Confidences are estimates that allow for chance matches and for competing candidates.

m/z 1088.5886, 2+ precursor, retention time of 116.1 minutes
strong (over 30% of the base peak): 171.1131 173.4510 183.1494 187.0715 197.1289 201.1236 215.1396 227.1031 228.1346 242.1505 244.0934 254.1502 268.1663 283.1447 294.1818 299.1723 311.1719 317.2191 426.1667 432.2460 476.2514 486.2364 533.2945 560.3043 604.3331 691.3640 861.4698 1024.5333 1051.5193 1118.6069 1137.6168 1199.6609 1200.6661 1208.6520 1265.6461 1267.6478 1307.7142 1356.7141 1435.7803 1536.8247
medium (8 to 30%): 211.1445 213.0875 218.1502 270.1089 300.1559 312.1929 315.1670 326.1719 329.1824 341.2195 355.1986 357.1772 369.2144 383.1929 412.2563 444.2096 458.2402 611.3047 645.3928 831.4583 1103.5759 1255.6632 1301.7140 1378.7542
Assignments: 171.1131 is b2, 228.1346 is GAV internal, 242.1505 is b3, 268.1663 is GPL internal, 294.1818 is PLT-H2O internal, 299.1723 is GAVA internal, 312.1929 is PLT internal, 317.2191 is y3, 329.1824 is TGAV internal, 369.2144 is GPLT internal, 432.2460 is y4, 533.2945 is y5, 560.3043 is y11-H2O^2, 604.3331 is y6, 691.3640 is y7, 861.4698 is y9, 1024.5333 is y10, 1137.6168 is y11, 1208.6520 is y12, 1307.7142 is y13, 1378.7542 is y14, 1435.7803 is y15, 1536.8247 is y16
Leading candidate: IGAMGPLTGAVAIYGISATN[Deamidated]GLK 99%
PTMs: deamidation on N20; Elemental formula: C97H162N24O30S; Theoretical neutral mass: 2175.1609 Da; From protein: Receptor family ligand-binding protein (HMPREF0397_0475, D5RB90); Organism: Fusobacterium nucleatum; Measured neutral mass: 2175.163 Da

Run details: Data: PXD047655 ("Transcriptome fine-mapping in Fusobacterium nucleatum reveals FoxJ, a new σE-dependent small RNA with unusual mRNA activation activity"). Taxonomy: Fusobacterium nucleatum subsp. nucleatum ATCC 23726. Experimental condition: strain: ATCC 23726; material: cells; genome: NZ_CP028109.1. Digestion of the proteins employed trypsin. The measurements used Orbitrap Fusion as the mass spectrometer and HCD for fragmentation.